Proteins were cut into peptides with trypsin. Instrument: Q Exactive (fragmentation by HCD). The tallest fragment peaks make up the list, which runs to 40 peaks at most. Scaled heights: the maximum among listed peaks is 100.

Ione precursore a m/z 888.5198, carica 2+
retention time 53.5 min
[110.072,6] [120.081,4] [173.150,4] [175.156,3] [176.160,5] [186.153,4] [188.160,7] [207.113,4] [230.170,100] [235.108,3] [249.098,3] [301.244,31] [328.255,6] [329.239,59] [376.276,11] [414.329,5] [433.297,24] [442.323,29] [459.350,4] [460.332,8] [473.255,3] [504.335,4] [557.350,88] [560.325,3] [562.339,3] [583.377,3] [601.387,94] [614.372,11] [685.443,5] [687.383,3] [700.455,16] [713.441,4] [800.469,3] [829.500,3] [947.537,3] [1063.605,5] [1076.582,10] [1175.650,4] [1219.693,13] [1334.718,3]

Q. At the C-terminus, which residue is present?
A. It is lysine (K).

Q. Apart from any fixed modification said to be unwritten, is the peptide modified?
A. Yes; a TMT 6/10/11-plex tag on the N-terminus, deamidation on N3 and a TMT 6/10/11-plex tag on K13.

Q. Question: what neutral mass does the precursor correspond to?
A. Taking the proton mass 1.00728 off the m/z and then multiplying by 2 gives 1775.025 Da.

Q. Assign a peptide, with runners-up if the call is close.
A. [TMT6plex]-VLN[Deamidated]GVSFEVPAGK[TMT6plex] [0.99]

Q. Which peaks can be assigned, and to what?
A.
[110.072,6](none) [120.081,4](Imm-F) [173.150,4](none) [175.156,3](none) [176.160,5](none) [186.153,4](none) [188.160,7](none) [207.113,4](internal-SF-CO) [230.170,100](intact tag) [235.108,3](internal-SF) [249.098,3](none) [301.244,31](a1) [328.255,6](none) [329.239,59](b1) [376.276,11](y1) [414.329,5](a2) [433.297,24](y2) [442.323,29](b2) [459.350,4](none) [460.332,8](none) [473.255,3](none) [504.335,4](y3) [557.350,88](b3) [560.325,3](none) [562.339,3](none) [583.377,3](y4-H2O) [601.387,94](y4) [614.372,11](b4) [685.443,5](a5) [687.383,3](none) [700.455,16](y5) [713.441,4](b5) [800.469,3](b6) [829.500,3](y6) [947.537,3](b7) [1063.605,5](y8) [1076.582,10](b8) [1175.650,4](b9) [1219.693,13](y10) [1334.718,3](y11)

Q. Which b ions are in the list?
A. b1, b2, b3, b4, b5, b6, b7, b8 and b9.

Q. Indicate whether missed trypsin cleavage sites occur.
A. No.